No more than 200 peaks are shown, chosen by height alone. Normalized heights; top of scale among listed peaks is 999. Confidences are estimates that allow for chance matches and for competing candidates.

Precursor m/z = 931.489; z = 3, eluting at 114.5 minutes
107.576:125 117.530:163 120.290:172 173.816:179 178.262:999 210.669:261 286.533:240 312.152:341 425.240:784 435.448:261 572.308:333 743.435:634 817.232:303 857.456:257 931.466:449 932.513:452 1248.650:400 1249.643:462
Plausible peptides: {"(-17.03)-QTVLFFQNTLQQIATSVM(+15.99)PVTADLK": "low, 60%"}
Annotation:
312.15  b3
425.24  b4
572.31  b5
743.44  y7
857.46  y16-17^2
1248.65  y12
1249.64  y12 13C

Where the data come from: Peptides were produced with trypsin as the protease. MS/MS fragmentation: HCD.